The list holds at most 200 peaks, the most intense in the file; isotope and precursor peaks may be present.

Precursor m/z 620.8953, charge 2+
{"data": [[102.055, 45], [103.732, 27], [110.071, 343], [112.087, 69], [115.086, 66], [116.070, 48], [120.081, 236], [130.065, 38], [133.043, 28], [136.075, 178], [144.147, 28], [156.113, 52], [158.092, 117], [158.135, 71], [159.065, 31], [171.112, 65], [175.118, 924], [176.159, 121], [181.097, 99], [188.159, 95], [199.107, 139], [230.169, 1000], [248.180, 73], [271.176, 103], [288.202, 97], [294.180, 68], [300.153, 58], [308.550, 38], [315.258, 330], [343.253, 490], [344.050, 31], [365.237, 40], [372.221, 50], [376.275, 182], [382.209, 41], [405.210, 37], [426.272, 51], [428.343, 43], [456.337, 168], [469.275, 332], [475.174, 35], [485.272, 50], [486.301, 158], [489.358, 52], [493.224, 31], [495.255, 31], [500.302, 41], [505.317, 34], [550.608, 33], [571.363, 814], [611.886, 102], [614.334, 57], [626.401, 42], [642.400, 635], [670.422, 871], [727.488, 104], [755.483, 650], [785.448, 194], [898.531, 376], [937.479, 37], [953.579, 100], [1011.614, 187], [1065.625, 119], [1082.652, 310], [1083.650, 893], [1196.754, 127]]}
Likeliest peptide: (+229.16)-LIDALPTLR (confidence 99%)
Modified residues: a TMT 6/10/11-plex tag on the N-terminus
Monoisotopic mass: 1239.7754 Da
Precursor error: +0.6 ppm
Fragment annotation:
* 112.087 = R-NH3 immonium
* 158.092 = y(1)-NH3
* 171.112 = internal PT-CO
* 175.118 = y(1)
* 181.097 = internal PT-H2O
* 199.107 = internal PT
* 230.169 = cleaved tag
* 271.176 = y(2)-NH3
* 288.202 = y(2)
* 300.153 = internal IDA
* 315.258 = a(1)
* 343.253 = b(1)
* 372.221 = y(3)-NH3
* 428.343 = a(2)
* 456.337 = b(2)
* 469.275 = y(4)-NH3
* 486.301 = y(4)
* 571.363 = b(3)
* 611.886 = precursor-H2O++
* 642.400 = b(4)
* 670.422 = y(6)
* 727.488 = a(5)
* 755.483 = b(5)
* 785.448 = y(7)
* 898.531 = y(8)
* 953.579 = b(7)

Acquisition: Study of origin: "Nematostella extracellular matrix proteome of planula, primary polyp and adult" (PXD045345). The analysed material came from Nematostella vectensis. Recorded for this sample: material: decellularized mesoglea (extracellular matrix). Digestion protease: trypsin. These spectra were measured on Q Exactive.